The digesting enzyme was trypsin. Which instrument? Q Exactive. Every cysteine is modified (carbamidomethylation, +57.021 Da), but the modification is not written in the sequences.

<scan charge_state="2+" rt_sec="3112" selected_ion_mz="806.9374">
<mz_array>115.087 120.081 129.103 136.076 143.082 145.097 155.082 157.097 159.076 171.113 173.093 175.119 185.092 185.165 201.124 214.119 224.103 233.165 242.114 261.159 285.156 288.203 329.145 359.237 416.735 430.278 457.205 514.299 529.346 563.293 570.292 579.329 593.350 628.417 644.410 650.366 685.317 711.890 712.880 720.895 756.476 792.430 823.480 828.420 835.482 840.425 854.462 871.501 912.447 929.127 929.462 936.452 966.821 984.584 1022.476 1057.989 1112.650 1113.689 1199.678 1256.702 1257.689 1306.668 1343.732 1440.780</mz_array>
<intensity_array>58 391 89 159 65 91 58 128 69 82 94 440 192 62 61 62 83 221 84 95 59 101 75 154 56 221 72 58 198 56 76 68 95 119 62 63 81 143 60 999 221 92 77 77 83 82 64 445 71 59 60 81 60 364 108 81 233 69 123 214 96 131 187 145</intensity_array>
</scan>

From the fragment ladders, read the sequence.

The neutral mass is 1611.860 Da for the 2+ precursor at m/z 806.9374.

y series | from C-terminus | start H2O + H+ (19.018):
y1 175.119: +156.101 = R
y2 288.203: +113.084 = L/I
y3 359.237: +71.034 = A
y4 430.278: +71.041 = A
y5 529.346: +99.068 = V
y6 628.417: +99.071 = V
y7 756.476: +128.059 = Q
y8 871.501: +115.025 = D
y9 984.584: +113.083 = L/I
y10 1112.650: +128.066 = Q
y11 1199.678: +87.028 = S
y12 1256.702: +57.024 = G
y13 1343.732: +87.030 = S
y14 1440.780: +97.048 = P
Going from the last y ion to the whole peptide (MH+): 172.09 = a gap, perhaps A + T

Together the steps give <gap 172.09>PSGSQLDQVVAALR, with each open stretch written as its mass. Mass does not tell L from I, so L stands for either.

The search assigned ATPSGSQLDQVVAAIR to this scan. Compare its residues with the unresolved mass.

172.09 = AT (calculated 172.085)
Whole peptide: calculated 1611.858 Da, measured 1611.860.

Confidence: 99%
Identified fragments: {"115.087": "AA-CO internal", "143.082": "AA internal", "145.097": "a2", "155.082": "b2-H2O", "157.097": "PS-CO internal", "171.113": "VA internal", "173.093": "b2", "175.119": "y1", "185.092": "PS internal", "224.103": "PSG-H2O internal", "242.114": "PSG internal", "288.203": "y2", "329.145": "PSGS internal", "359.237": "y3", "430.278": "y4", "457.205": "PSGSQ internal", "529.346": "y5", "570.292": "PSGSQL internal", "628.417": "y6", "711.890": "y14-H2O(2+)", "720.895": "y14(2+)", "756.476": "y7", "871.501": "y8", "984.584": "y9", "1112.650": "y10", "1199.678": "y11", "1256.702": "y12", "1343.732": "y13", "1440.780": "y14"}